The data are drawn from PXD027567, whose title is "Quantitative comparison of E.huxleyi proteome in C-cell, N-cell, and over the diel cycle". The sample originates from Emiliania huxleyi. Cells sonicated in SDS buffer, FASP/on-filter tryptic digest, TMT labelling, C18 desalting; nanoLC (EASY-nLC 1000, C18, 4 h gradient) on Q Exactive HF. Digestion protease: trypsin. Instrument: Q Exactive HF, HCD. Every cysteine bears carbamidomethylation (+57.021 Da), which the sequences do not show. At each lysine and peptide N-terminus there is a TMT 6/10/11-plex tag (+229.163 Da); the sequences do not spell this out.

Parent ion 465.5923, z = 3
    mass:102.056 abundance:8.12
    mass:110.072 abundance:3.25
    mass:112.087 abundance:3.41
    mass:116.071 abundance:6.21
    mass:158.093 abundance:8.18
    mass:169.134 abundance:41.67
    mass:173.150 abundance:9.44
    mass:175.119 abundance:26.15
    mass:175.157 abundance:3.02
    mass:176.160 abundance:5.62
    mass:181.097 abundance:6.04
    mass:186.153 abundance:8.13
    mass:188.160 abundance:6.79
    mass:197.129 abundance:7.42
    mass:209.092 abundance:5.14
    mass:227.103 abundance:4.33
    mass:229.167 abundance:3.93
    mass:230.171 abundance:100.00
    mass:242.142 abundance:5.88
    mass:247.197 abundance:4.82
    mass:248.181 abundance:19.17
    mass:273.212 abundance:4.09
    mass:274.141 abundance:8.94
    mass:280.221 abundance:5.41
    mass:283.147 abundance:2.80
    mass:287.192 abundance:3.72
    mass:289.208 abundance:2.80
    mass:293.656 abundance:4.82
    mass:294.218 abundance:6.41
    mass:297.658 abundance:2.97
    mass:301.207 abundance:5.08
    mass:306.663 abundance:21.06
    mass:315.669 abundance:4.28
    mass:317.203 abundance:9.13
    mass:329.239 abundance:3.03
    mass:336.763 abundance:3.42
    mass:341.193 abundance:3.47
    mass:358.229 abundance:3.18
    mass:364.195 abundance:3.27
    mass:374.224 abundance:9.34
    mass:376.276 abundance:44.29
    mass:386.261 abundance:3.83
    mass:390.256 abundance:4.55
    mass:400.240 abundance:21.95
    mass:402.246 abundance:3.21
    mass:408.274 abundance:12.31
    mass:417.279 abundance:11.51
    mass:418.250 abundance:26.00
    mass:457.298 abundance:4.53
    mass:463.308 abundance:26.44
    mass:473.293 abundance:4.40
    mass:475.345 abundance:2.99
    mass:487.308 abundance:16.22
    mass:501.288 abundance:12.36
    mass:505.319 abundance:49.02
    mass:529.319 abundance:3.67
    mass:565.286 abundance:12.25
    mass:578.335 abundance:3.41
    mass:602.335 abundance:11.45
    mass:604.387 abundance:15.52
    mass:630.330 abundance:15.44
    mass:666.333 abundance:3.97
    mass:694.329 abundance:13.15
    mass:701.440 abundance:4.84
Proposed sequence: STM[+15.9949]EPVEK
ID confidence: 0.99
Intensity explained: 50%
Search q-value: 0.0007
Peak assignments: 102.056: imm. E, 230.171: tag ion, 289.208: a1, 317.203: b1, 376.276: y1, 390.256: a2, 400.240: b2-H2O, 418.250: b2, 487.308: y2-H2O, 501.288: b3-CH4SO, 505.319: y2, 565.286: b3, 604.387: y3, 630.330: b4-CH4SO, 666.333: a4, 694.329: b4, 701.440: y4